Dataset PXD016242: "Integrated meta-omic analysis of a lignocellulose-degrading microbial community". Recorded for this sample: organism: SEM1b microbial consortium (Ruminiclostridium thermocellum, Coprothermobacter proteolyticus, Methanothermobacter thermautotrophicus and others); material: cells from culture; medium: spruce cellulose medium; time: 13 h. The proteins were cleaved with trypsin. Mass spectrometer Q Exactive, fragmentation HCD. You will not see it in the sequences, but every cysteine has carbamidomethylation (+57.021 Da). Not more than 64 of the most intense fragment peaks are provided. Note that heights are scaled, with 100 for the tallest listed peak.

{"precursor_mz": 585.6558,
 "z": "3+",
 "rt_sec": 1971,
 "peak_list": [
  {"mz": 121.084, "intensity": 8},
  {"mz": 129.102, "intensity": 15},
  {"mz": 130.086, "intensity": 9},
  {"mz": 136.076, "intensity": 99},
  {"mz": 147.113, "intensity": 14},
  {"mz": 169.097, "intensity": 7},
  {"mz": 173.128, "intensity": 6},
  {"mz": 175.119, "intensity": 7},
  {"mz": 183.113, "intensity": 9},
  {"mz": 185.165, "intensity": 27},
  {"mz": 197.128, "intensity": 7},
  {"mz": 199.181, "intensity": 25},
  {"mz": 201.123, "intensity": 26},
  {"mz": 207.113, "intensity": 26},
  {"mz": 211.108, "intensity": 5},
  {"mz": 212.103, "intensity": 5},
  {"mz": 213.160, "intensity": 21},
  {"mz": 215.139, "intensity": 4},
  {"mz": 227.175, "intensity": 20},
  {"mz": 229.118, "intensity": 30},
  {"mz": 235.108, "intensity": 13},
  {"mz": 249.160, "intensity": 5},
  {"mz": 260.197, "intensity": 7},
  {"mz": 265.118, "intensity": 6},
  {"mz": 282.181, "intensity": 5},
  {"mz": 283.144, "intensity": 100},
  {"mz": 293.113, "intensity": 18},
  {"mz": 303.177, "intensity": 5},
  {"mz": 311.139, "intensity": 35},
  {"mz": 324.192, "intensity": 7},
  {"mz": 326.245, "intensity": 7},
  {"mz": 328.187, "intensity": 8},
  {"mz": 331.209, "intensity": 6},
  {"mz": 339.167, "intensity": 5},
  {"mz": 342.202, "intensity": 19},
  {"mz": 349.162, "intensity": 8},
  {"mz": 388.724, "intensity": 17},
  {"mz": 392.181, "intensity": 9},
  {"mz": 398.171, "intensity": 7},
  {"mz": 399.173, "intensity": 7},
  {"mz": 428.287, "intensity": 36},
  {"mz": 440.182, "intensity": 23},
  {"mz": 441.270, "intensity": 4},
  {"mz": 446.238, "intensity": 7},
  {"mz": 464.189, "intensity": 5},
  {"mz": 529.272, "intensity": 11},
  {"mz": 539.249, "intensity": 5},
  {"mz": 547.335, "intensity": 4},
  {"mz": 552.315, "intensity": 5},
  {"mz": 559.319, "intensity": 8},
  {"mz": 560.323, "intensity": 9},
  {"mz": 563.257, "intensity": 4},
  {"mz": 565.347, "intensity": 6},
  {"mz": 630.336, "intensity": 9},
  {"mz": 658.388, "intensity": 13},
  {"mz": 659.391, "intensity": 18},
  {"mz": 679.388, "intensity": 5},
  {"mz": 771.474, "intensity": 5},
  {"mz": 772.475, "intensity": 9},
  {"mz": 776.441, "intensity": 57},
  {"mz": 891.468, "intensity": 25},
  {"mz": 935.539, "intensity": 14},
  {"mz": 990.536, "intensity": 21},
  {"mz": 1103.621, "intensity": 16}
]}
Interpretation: FYEVILVDPNHPAIK [99%]
Mods: none
Molecular formula: C84H127N19O22
Matched intensity: 80%
Taxon: Methanothermobacter thermautotrophicus
Peak assignments:
129.102  y1-H2O
130.086  y1-NH3
136.076  immonium Y
147.113  y1
169.097  internal-PA
185.165  internal-VI-CO
199.181  internal-IL-CO
201.123  internal-EV-CO
211.108  internal-EV-H2O
212.103  internal-PN
213.160  internal-VI
227.175  internal-IL
229.118  internal-EV
260.197  y2
265.118  internal-YE-CO
282.181  internal-PAI
283.144  a2
293.113  internal-YE
311.139  b2
324.192  internal-EVI-H2O
326.245  internal-VIL
328.187  internal-LVD
342.202  internal-EVI
349.162  internal-PNH
388.724  y7 2+
392.181  internal-YEV
428.287  y4
440.182  b3
441.270  internal-ILVD
446.238  y8 2+
464.189  internal-DPNH
539.249  b4
552.315  y10 2+
565.347  y5
630.336  internal-PNHPAI
658.388  y12 2+
679.388  y6
776.441  y7
891.468  y8
990.536  y9
1103.621  y10